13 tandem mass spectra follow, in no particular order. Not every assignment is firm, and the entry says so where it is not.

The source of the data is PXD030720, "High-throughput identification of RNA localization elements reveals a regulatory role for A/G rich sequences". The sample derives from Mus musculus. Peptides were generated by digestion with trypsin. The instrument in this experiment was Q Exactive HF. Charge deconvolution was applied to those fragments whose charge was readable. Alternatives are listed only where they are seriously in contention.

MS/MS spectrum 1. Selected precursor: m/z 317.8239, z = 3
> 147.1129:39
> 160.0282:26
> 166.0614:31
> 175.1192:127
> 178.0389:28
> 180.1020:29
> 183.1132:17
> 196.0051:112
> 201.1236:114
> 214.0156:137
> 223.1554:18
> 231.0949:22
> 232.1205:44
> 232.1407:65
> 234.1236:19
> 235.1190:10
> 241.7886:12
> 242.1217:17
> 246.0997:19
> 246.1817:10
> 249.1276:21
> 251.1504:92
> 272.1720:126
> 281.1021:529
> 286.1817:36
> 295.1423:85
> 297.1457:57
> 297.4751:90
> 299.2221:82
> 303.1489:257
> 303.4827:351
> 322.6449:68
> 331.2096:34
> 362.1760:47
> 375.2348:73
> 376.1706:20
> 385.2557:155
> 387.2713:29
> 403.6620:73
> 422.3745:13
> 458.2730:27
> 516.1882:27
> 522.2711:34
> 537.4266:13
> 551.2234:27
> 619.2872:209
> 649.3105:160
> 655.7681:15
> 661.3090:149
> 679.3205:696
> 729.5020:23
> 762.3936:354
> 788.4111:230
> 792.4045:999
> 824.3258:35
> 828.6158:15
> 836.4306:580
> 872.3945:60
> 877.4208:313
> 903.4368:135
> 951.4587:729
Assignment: not identified

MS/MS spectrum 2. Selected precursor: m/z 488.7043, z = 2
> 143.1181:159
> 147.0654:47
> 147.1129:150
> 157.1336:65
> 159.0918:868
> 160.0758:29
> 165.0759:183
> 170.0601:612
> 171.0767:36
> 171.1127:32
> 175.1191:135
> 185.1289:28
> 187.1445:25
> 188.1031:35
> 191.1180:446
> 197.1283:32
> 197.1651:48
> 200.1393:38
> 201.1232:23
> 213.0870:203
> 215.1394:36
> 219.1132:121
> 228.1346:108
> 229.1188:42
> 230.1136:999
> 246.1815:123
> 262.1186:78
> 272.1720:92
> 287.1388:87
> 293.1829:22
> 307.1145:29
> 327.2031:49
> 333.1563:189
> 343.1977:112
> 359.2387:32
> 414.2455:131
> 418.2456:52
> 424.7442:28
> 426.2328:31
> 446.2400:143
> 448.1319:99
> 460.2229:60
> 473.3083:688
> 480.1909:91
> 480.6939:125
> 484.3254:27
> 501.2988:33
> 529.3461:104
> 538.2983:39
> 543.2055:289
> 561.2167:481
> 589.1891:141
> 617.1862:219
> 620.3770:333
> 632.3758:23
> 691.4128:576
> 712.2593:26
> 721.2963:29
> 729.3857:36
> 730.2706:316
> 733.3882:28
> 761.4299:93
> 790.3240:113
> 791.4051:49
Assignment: no reliable match

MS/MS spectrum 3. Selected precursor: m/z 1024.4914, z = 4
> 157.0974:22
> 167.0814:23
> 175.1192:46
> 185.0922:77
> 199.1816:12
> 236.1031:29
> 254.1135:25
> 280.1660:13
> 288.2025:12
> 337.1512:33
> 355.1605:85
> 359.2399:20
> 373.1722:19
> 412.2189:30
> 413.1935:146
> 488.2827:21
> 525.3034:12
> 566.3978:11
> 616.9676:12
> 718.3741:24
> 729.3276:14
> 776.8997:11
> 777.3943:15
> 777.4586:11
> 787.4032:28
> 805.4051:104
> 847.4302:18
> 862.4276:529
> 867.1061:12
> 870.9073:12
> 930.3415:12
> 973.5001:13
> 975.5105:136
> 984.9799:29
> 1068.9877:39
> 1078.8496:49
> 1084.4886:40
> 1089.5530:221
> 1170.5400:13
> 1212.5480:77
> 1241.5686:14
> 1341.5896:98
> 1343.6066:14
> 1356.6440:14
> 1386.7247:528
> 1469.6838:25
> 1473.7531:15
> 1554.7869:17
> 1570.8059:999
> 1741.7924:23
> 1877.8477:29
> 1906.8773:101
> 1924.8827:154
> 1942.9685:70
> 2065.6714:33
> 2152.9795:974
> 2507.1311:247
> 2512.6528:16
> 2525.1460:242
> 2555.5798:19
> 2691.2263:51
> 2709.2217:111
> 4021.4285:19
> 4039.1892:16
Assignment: FQHPNTDMLQEKPSSPSPMPSSTPSPSLNLGSTEEAIR
Reliability: 99%
Mods: none
Precursor mass error: +0.1 ppm
Order taken from the database: F1-H3, P4-L9, P13-S15, P16-S17, P18-M19, P20-T23, P26-L28, T33-E34
Peak annotations: 157.0974 = internal PS-CO, 167.0814 = internal PS-H2O, 175.1192 = y1, 185.0922 = internal PS, 288.2025 = y2, 359.2399 = y3, 373.1722 = internal PSST, 412.2189 = internal PSLN, 413.1935 = b3, 488.2827 = y4, 525.3034 = internal PSLNL, 718.3741 = y6, 776.8997 = y15-H2O^2, 777.3943 = y15-NH3^2, 805.4051 = y7, 862.4276 = y8, 870.9073 = b15^2, 975.5105 = y9, 1084.4886 = b9, 1089.5530 = y10, 1212.5480 = b10, 1341.5896 = b11, 1386.7247 = y13, 1469.6838 = b12, 1473.7531 = y14, 1570.8059 = y15, 1906.8773 = b17-H2O, 1924.8827 = b17, 1942.9685 = y19, 2152.9795 = b19, 2507.1311 = b23-H2O, 2525.1460 = b23, 2691.2263 = b25-H2O, 2709.2217 = b25

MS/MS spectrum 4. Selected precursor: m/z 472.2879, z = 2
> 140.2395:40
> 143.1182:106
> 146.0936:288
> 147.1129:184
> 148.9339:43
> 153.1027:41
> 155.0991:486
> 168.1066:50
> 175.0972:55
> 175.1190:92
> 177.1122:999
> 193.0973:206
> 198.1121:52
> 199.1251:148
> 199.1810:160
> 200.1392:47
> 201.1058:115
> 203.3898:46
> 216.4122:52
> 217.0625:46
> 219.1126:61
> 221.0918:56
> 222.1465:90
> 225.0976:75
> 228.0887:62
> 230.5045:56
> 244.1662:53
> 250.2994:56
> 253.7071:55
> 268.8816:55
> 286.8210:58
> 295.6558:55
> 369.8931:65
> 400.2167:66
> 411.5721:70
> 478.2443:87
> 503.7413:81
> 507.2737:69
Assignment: unassigned

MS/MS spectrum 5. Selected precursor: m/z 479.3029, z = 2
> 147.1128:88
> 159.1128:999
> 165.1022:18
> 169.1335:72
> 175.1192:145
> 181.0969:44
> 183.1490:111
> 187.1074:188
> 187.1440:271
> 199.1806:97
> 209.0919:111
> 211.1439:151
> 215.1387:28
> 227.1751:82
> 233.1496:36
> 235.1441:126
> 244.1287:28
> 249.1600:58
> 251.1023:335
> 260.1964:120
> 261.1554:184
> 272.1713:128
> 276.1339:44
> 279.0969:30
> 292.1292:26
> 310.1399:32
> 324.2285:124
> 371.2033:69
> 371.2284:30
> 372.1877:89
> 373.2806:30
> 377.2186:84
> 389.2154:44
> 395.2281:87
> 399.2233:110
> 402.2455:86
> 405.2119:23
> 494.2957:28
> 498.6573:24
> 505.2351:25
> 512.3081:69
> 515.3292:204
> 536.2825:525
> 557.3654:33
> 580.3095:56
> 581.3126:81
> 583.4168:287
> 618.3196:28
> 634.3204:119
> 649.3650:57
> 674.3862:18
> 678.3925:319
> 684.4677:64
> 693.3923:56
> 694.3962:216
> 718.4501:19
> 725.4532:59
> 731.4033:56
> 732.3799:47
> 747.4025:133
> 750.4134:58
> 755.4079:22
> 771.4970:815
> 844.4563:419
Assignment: SVSLPLTLK
Reliability: 35%
Peak annotations: 147.1128 = y1, 159.1128 = a2, 187.1074 = b2, 260.1964 = y2, 324.2285 = internal LPL, 684.4677 = y6, 771.4970 = y7

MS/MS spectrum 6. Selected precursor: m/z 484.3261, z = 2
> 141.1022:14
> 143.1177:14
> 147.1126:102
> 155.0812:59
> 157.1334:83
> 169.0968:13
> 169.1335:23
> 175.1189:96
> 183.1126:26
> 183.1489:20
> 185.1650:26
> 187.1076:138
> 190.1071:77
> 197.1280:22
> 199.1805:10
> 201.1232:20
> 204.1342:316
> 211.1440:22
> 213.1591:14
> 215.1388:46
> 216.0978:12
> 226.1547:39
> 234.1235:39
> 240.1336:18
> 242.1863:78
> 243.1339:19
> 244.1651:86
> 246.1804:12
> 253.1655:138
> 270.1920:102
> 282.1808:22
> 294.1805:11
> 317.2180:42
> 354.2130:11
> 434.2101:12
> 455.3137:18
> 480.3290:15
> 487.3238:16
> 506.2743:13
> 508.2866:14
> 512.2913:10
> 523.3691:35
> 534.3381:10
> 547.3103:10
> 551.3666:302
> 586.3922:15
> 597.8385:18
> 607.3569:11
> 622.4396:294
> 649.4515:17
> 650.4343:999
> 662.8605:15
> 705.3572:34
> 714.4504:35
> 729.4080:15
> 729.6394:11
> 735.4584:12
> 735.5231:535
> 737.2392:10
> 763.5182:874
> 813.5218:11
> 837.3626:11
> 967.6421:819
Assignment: none found

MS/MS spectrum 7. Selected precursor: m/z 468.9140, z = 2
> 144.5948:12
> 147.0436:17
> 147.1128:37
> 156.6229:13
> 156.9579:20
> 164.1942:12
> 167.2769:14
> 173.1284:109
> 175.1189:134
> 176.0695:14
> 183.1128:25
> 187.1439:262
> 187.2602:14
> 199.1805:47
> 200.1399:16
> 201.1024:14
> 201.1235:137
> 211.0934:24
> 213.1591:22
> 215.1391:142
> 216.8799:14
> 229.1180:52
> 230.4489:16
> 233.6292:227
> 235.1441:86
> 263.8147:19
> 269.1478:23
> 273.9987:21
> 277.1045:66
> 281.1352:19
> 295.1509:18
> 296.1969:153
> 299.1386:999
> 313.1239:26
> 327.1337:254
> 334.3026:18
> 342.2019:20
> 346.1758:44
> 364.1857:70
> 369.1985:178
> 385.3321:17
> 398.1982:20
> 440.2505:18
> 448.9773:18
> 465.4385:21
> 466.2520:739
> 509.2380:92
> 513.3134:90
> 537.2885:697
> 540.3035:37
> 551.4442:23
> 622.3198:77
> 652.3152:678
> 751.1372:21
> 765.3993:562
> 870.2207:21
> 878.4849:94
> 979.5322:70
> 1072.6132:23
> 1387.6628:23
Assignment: no reliable match

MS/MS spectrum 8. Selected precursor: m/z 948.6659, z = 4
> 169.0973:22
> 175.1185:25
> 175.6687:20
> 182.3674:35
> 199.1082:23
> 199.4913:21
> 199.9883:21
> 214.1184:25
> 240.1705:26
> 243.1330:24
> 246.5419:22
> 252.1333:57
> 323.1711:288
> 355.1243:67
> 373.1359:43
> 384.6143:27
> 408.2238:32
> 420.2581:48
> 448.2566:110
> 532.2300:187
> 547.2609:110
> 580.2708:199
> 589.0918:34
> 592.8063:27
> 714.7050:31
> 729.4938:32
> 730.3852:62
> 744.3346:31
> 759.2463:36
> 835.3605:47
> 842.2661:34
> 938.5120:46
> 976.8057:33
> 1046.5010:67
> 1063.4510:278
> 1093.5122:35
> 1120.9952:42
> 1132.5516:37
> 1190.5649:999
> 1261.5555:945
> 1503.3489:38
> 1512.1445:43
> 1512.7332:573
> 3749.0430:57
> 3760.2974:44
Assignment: EDQPEEFTATSGYTQSTIEISSEPTPMDEMSTPR
Reliability: 60%
Peak annotations: 175.1185 = y1, 355.1243 = b3-H2O, 373.1359 = b3, 532.2300 = y9^2, 835.3605 = y7, 1063.4510 = y9, 1261.5555 = y11

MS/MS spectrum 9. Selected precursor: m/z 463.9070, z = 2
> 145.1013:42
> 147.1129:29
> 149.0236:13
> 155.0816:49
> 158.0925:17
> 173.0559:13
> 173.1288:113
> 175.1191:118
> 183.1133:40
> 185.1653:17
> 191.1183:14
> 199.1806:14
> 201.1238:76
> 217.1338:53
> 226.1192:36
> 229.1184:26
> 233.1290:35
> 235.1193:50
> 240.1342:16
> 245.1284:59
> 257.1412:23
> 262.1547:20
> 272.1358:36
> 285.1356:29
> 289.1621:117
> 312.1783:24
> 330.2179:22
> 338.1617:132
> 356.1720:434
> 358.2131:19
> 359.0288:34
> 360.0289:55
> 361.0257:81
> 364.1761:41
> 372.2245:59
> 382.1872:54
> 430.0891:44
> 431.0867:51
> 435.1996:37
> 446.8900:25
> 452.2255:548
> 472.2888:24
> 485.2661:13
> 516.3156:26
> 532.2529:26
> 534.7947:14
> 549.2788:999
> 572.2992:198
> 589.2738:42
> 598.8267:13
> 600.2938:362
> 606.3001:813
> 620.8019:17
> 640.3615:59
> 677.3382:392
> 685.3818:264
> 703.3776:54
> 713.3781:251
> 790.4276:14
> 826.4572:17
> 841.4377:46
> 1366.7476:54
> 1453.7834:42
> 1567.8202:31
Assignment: unassigned

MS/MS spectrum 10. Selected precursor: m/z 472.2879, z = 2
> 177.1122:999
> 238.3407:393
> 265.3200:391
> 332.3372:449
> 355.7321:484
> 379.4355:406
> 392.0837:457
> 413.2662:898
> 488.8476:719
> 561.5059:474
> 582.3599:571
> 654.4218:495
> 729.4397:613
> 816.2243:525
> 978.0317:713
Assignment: LTVALRDR
Reliability: 50%
Peak annotations: 654.4218 = b6, 729.4397 = y6

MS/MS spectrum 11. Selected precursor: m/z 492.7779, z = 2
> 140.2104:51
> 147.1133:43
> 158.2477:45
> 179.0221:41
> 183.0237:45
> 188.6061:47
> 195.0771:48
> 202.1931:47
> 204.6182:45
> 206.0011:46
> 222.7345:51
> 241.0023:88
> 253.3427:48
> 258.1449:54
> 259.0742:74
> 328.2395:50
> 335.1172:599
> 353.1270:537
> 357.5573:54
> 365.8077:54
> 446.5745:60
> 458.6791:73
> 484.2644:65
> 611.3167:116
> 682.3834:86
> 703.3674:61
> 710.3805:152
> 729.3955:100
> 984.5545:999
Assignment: no reliable match

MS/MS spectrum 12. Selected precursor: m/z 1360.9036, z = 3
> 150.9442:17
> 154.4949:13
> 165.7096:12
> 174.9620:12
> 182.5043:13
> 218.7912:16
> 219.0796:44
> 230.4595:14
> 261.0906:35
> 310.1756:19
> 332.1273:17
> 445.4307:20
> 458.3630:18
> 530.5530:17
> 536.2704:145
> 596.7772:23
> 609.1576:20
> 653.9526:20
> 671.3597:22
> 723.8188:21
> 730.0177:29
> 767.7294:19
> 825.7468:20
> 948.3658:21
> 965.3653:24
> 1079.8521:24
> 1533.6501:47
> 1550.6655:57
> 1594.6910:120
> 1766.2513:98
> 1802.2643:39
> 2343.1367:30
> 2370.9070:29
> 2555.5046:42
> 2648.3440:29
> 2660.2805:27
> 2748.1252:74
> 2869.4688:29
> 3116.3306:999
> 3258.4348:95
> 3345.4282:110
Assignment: SMMEAGESAAPASILEDDNEEEIESADQEEEAHPEYK
Reliability: 60%
Peak annotations: 219.0796 = b2, 261.0906 = internal ME, 310.1756 = y2, 332.1273 = internal MEA, 536.2704 = y4, 965.3653 = b10, 1766.2513 = y32^2, 2748.1252 = y23, 3116.3306 = y27, 3345.4282 = y30

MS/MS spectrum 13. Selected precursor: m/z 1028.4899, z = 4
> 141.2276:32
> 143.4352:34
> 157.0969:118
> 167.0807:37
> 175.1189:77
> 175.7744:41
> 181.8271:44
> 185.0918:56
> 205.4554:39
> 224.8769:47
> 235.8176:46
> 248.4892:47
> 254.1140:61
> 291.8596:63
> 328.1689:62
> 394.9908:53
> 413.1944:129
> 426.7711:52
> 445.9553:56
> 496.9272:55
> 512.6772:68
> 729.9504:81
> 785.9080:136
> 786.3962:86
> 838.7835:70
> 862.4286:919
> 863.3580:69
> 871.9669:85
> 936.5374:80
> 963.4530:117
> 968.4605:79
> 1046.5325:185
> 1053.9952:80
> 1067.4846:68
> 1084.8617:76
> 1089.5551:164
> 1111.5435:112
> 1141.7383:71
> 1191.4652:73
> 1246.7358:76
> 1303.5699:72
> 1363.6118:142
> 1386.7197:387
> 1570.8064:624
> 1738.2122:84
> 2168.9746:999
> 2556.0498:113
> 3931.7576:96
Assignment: FQHPNTDM(+15.99)LQEKPSSPSPMPSSTPSPSLNLGSTEEAIR
Reliability: 45%
Alternatives: FQHPNTDMLQEKPSSPSPM(+15.99)PSSTPSPSLNLGSTEEAIR (15%)
Too few site-determining ions to place the modification firmly.
Peak annotations under the best match: 157.0969 = internal PS-CO, 167.0807 = internal PS-H2O, 175.1189 = y1, 185.0918 = internal PS, 413.1944 = b3, 785.9080 = y15^2, 862.4286 = y8, 1089.5551 = y10, 1386.7197 = y13, 1570.8064 = y15, 2168.9746 = b19